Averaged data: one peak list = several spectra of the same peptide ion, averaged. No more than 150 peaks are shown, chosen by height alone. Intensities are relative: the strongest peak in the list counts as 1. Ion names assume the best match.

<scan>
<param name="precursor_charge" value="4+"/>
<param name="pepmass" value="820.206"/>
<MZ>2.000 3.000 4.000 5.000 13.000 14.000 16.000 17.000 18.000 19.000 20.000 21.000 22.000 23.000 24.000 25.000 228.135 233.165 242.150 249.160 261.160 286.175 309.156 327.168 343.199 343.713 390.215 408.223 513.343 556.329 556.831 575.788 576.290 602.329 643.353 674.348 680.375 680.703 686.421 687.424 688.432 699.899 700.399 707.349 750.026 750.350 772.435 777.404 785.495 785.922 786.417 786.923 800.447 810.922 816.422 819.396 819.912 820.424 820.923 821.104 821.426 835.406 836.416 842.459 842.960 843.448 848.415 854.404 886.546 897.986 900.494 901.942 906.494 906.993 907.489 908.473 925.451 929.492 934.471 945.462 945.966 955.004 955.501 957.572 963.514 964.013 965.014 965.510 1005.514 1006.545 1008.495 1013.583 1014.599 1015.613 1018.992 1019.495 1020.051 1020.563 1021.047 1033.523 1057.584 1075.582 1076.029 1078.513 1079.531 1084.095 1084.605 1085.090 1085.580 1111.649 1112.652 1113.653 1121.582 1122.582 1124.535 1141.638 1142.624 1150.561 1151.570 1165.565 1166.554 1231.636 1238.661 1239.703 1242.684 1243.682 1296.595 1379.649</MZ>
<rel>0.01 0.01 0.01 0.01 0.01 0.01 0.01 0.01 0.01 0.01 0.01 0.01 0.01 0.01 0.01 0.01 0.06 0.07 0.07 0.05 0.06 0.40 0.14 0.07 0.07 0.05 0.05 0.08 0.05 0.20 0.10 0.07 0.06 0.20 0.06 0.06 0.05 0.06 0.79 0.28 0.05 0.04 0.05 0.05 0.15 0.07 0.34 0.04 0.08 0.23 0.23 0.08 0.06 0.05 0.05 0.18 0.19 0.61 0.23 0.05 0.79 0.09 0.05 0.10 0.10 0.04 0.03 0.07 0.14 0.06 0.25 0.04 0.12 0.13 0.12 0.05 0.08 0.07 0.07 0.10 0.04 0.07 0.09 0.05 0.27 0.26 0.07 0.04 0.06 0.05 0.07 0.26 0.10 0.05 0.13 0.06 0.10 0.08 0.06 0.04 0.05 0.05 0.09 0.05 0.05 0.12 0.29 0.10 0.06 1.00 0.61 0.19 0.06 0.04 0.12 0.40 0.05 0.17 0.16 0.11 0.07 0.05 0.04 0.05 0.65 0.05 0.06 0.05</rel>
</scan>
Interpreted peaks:
* 1111.649 = y11
* 686.421 = y6
* 1112.652 = y11 13C
* 1084.605 = b20^2 13C
* 687.424 = y6 13C
* 963.514 = b18^2
* 964.013 = b18^2 13C
* 785.922 = b15^2
* 786.417 = b15^2 13C
* 556.329 = y11^2
* 1113.653 = y11 13C2
* 886.546 = y8
* 906.993 = b17^2 13C
* 1084.095 = b20^2
* 907.489 = b17^2 13C2
* 906.494 = b17^2
* 1020.051 = b19^2
* 1014.599 = y10
* 842.459 = b16^2
* 842.960 = b16^2 13C
* 1085.090 = b20^2 13C2
* 556.831 = y11^2 13C
* 955.501 = b18-NH3^2 13C
* 1020.563 = b19^2 13C
* 786.923 = b15^2 13C2
* 785.495 = y7
* 242.150 = int LQ
* 327.168 = int PGAT
* 955.004 = b18-NH3^2
* 929.492 = b9
* 643.353 = b12^2
* 680.703 = b19^3 13C
* 897.986 = b17-NH3^2
* 228.135 = int NL
* 1085.580 = b20^2 13C3
* 800.447 = b8
* 957.572 = y9
* 680.375 = b19^3
* 343.713 = y6^2
* 1075.582 = b20-NH3^2
* 688.432 = y6 13C2
* 1015.613 = y10 13C
* 1239.703 = y12
* 513.343 = b5
* 700.399 = b13^2 13C
* 1057.584 = b10
* 699.899 = b13^2
* 843.448 = b16^2 13C2
* 777.404 = b15-NH3^2
* 1238.661 = b24-NH3^2
Call: KTLGLTGEEKIDIGDLQNLQPGATVPVTLTR, 0.99
PTMs: none; Elemental formula: C143H245N39O48; Calculated monoisotopic mass: 3276.7929 Da; Explained intensity: 47%; Cleavages seen: 17 of 30; Species: Escherichia coli; Order taken from the database: K1-L5, T6-E8, I11-D12, G14-D15, P26-R31

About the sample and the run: Species of origin: Escherichia coli. Method used for fragmentation: HCD.